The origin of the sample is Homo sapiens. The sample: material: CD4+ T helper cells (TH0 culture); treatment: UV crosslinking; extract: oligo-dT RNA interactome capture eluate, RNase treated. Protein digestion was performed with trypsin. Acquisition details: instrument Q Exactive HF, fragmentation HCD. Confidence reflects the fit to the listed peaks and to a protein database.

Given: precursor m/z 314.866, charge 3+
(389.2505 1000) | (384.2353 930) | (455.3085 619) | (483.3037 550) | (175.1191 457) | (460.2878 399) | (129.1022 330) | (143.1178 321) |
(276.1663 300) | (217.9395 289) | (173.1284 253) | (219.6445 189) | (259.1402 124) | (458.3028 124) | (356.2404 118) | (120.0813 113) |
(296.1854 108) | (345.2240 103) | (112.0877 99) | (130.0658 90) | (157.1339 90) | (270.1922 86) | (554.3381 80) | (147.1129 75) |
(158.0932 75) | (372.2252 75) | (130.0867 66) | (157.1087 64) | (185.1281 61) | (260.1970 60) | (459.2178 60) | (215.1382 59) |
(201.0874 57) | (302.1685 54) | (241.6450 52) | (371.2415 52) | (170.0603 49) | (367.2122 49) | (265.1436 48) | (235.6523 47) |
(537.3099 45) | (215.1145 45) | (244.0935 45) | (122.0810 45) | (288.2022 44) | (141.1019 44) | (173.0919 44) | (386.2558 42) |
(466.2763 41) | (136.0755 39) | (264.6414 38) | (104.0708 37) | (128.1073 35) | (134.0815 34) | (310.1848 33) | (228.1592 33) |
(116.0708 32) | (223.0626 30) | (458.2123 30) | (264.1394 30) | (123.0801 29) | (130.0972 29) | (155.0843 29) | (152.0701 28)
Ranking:
1. RLNVALTR: good
2. RLNVAITR: speculative
The I/L forms fit the peaks equally well.
Monoisotopic mass: 941.5770 Da; Bond coverage: 6 of 7; Precursor neutral mass: 941.576 Da; Residues the ladder does not order: R1-L2
Ion assignments (best match):
* 112.0877 = imm R-NH3
* 157.1087 = y1-H2O+
* 157.1339 = int AL-CO
* 158.0932 = y1-NH3+
* 175.1191 = y1+
* 185.1281 = int AL
* 215.1382 = int LT
* 259.1402 = y2-NH3+
* 270.1922 = b2+
* 276.1663 = y2+
* 356.2404 = a3+
* 367.2122 = b3-NH3+
* 371.2415 = y3-H2O+
* 372.2252 = y3-NH3+
* 384.2353 = b3+
* 389.2505 = y3+
* 455.3085 = a4+
* 460.2878 = y4+
* 466.2763 = b4-NH3+
* 483.3037 = b4+
* 537.3099 = b5-NH3+
* 554.3381 = b5+